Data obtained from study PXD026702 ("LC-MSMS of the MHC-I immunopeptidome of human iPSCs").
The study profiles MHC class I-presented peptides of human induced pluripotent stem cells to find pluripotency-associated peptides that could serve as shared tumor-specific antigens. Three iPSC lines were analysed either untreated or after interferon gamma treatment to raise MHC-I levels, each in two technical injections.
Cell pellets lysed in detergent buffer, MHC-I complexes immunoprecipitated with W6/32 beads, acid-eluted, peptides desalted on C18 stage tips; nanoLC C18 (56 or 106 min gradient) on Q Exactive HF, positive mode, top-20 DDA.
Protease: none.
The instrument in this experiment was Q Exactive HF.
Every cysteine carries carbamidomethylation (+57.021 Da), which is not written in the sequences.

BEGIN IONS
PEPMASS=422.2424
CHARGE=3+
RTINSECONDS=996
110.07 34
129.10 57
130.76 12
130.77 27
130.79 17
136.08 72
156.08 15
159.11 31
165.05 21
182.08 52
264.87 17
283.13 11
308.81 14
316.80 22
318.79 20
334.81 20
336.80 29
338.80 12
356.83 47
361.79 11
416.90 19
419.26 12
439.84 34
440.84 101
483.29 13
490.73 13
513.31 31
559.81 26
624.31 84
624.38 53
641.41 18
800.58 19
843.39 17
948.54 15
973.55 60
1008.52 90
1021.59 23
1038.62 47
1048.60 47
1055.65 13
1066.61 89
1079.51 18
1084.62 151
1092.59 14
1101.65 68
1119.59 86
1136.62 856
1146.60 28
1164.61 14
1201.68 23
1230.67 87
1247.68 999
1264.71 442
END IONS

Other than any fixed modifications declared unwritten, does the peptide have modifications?
No, there is none to report.

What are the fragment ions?
129.10 b2^2+; 136.08 imm Y; 182.08 y1; 283.13 y2; 419.26 b7-NH3^2+; 483.29 b8-NH3^2+; 513.31 internal KRLD; 559.81 y9-H2O^2+; 624.31 y5; 624.38 b5-NH3; 641.41 b5; 1008.52 y8; 1066.61 b9-NH3; 1119.59 y9-NH3; 1136.62 y9; 1264.71 precursor

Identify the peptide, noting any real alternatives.
- KKRLDGRQTY: 99%

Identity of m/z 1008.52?
What appears at m/z 1008.52 is y8, namely the last 8 residues (RLDGRQTY), charge 1+.

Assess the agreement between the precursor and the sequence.
The error is +0.5 ppm relative to the theoretical m/z of 422.2422.

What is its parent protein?
Exosome complex component RRP45 (EXOSC9, Q06265), residues 21 to 30.

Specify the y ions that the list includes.
y1, y2, y5, y8 and y9.